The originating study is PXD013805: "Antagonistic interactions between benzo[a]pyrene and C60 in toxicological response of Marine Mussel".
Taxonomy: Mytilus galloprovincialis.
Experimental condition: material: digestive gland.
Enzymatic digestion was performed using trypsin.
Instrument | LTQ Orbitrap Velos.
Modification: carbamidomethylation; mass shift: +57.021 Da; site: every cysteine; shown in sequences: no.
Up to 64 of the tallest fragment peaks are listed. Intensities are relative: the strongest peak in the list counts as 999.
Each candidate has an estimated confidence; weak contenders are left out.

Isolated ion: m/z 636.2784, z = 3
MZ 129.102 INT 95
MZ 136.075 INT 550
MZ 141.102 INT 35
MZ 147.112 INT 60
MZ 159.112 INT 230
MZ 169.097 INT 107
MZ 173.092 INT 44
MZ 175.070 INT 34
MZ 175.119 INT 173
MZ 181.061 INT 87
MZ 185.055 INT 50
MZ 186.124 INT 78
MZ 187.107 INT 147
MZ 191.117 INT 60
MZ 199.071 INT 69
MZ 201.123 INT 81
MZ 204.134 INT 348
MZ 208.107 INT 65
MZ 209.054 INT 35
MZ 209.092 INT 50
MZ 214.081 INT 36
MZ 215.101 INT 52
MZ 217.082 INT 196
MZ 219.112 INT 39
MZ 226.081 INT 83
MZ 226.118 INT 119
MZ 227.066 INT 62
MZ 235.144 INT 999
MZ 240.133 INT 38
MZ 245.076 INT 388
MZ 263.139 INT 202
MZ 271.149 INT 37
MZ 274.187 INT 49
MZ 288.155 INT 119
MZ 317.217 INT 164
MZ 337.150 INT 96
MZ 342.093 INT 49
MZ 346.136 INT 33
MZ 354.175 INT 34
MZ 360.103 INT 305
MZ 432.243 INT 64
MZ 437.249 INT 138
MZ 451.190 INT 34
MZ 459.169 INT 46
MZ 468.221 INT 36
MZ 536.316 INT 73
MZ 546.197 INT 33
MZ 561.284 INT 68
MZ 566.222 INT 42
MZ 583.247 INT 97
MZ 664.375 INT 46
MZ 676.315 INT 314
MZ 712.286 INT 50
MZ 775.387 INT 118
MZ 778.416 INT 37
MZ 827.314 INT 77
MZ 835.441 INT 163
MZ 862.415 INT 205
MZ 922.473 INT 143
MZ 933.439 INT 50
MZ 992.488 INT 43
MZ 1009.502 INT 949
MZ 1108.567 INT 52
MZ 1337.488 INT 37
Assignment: ENKNDEDEASVDEDIGK (near certain, 99%)
Precursor error: +3.0 ppm; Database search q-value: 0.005; Species: Mytilus galloprovincialis; Precursor neutral mass: 1905.813 Da; Order taken from the database: E1-E8
Assigned peaks: 129.102: y1-18, 147.112: y1, 159.112: y3^2+, 186.124: y2-18, 187.107: y2-17, 204.134: y2, 226.081: b2-18, 227.066: b2-17, 317.217: y3, 342.093: int DED-18, 354.175: b3-18, 360.103: int DED, 432.243: y4, 459.169: int VDED, 468.221: b4-18, 561.284: y5, 583.247: b5-18, 676.315: y6, 712.286: b6-18, 775.387: y7, 827.314: b7-18, 862.415: y8, 933.439: y9